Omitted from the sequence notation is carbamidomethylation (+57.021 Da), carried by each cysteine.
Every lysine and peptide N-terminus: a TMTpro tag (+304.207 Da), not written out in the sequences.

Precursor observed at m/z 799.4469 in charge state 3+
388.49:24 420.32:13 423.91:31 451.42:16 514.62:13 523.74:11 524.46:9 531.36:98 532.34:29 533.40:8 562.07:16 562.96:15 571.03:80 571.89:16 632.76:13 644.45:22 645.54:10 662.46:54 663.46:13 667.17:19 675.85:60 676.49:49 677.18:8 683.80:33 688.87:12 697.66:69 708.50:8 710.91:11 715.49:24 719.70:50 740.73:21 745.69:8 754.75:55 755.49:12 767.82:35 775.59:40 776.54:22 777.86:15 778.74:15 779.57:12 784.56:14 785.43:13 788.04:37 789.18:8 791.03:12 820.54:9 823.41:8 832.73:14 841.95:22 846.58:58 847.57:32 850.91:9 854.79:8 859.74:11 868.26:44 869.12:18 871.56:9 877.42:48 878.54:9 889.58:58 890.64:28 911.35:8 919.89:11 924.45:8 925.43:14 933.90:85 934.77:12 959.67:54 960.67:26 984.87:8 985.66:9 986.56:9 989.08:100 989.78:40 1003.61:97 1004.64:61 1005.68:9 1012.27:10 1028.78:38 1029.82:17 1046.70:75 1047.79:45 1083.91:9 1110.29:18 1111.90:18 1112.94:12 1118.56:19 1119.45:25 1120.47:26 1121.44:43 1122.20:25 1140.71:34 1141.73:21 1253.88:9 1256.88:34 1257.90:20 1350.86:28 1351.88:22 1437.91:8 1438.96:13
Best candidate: DLELALSPIHNSSALPTTGR
Chance of being right: 99%
Alternative assignments: -
Formula: C98[13C]7H175N27[15N]2O34
Precursor mass error: +6.5 ppm
Cleavages seen: 15 of 19
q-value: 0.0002
Source protein: Serine/threonine-protein kinase greatwall (MASTL, Q96GX5)
Organism: Homo sapiens
Neutral mass: 2395.319 Da
Residues the ladder does not order: P16-G19
Assignments: 420.32 is b(1); 531.36 is y(5); 532.34 is y(5) 13C; 533.40 is b(2); 571.03 is y(11)²⁺; 644.45 is y(6); 645.54 is y(6) 13C; 662.46 is b(3); 663.46 is b(3) 13C; 675.85 is y(13)²⁺; 697.66 is b(10)²⁺; 715.49 is y(7); 719.70 is y(14)²⁺; 745.69 is b(11)-H2O²⁺; 754.75 is b(11)²⁺; 775.59 is b(4); 776.54 is b(4) 13C; 784.56 is y(8)-H2O; 832.73 is b(13)-H2O²⁺; 846.58 is b(5); 847.57 is b(5) 13C; 868.26 is y(17)²⁺; 871.56 is y(9)-H2O; 877.42 is b(14)²⁺; 889.58 is y(9); 890.64 is y(9) 13C; 933.90 is b(15)²⁺; 959.67 is b(6); 960.67 is b(6) 13C; 986.56 is y(10)-NH3; 989.08 is y(19)²⁺; 1003.61 is y(10); 1004.64 is y(10) 13C; 1046.70 is b(7); 1047.79 is b(7) 13C; 1111.90 is b(19)²⁺; 1140.71 is y(11); 1141.73 is y(11) 13C; 1253.88 is y(12); 1256.88 is b(9); 1257.90 is b(9) 13C; 1350.86 is y(13); 1351.88 is y(13) 13C; 1437.91 is y(14)

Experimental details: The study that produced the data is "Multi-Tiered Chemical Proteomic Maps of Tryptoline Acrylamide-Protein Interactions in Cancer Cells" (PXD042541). Sample: Homo sapiens. Sample conditions: strain: Ramos; material: cells. The protease used was trypsin. Note that fragmentation was by CID. Fragment m/z values are accurate only to about 0.5.